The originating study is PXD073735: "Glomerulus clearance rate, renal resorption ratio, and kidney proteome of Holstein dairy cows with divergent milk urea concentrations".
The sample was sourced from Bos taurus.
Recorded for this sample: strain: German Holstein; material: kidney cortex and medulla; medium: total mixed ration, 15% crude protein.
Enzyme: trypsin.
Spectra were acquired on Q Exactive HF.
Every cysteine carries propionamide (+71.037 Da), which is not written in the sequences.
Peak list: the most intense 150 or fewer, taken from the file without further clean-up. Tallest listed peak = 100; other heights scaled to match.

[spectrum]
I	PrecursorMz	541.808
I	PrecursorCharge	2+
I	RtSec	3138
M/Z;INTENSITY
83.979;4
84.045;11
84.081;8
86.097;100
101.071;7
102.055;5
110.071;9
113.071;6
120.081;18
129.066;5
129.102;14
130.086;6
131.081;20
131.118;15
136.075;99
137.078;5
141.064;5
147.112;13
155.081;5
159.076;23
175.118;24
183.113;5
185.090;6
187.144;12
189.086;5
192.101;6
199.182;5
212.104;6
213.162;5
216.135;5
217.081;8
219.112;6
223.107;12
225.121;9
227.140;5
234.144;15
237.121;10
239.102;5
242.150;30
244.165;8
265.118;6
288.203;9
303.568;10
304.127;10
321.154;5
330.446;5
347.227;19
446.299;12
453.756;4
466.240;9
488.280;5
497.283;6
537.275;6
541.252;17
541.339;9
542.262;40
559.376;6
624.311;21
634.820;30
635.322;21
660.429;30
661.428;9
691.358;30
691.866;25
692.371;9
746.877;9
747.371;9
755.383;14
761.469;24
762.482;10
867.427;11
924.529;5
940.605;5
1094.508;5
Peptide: ASYTTIVLSK
Reliability: 99%
Theoretical neutral mass: 1081.6019 Da
Intensity explained: 45%
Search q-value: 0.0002
Source protein: Microsomal glutathione S-transferase 1 (MGST1, Q64L89)
Measured neutral mass: 1081.601 Da
Peptide ends: one end was not made by the enzyme
What each peak is:
m/z 84.081: imm K-NH3
m/z 86.097: imm L/I
m/z 129.102: y(1)-H2O
m/z 130.086: y(1)-NH3
m/z 131.081: a(2)
m/z 136.075: imm Y
m/z 137.078: imm Y isotope
m/z 141.064: b(2)-H2O
m/z 147.112: y(1)
m/z 159.076: b(2)
m/z 216.135: y(2)-H2O
m/z 234.144: y(2)
m/z 237.121: int. YT-CO
m/z 265.118: int. YT
m/z 304.127: b(3)-H2O
m/z 347.227: y(3)
m/z 446.299: y(4)
m/z 497.283: y(9)-H2O 2+
m/z 559.376: y(5)
m/z 660.429: y(6)
m/z 661.428: y(6) isotope
m/z 761.469: y(7)
m/z 924.529: y(8)